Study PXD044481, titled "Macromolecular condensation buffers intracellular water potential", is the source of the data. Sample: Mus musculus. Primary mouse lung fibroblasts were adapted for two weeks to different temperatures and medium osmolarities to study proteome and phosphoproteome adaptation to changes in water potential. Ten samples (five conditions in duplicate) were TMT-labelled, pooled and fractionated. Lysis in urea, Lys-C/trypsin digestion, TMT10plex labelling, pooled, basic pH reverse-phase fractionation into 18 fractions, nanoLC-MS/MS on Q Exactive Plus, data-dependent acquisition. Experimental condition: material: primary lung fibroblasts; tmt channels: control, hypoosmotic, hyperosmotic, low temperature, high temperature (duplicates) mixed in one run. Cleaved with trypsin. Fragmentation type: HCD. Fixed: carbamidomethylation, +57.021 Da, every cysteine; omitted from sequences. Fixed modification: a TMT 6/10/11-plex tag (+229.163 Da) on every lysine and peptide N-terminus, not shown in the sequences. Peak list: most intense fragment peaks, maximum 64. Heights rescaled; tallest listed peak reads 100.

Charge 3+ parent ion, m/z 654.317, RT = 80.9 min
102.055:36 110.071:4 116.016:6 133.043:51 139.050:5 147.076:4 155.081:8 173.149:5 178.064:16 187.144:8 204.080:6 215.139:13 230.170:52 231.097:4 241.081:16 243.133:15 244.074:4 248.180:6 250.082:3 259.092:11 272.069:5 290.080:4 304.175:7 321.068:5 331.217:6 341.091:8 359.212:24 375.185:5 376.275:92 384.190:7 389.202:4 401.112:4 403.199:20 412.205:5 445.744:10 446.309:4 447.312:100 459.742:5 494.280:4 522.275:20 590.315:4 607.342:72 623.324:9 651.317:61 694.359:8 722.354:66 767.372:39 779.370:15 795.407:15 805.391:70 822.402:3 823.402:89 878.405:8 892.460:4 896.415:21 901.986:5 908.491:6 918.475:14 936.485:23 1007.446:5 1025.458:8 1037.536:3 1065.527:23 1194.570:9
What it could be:
1) EYEATLEECCAK: near certain
Chemical formula: C77[13C]8H135N17[15N]2O29S2
Calculated mass: 1959.9324 Da
Species: Bos taurus
Measured neutral mass: 1959.929 Da
Peak labels: 376.275 = y1 +K | 447.312 = y2 +A | 607.342 = y3 +C | 304.175 = y3++ | 767.372 = y4 +C | 384.190 = y4++ | 896.415 = y5 +E | 1025.458 = y6 +E | 359.212 = b1 +E | 522.275 = b2 +Y | 651.317 = b3 +E | 722.354 = b4 +A | 823.402 = b5 +T | 936.485 = b6 +L | 1065.527 = b7 +E | 1194.570 = b8 +E | 590.315 = y3-NH3 | 878.405 = y5-H2O | 1007.446 = y6-H2O | 805.391 = b5-H2O | 918.475 = b6-H2O | 331.217 = a1 | 494.280 = a2 | 623.324 = a3 | 694.359 = a4 | 795.407 = a5 | 908.491 = a6 | 1037.536 = a7 | 187.144 = int TL-CO | 215.139 = int TL | 231.097 = int EE-CO | 241.081 = int EE-H2O | 243.133 = int LE | 259.092 = int EE | 272.069 = int EC-H2O | 290.080 = int EC | 321.068 = int CC | 102.055 = imm E | 133.043 = imm C(cam) | 230.170 = tag ion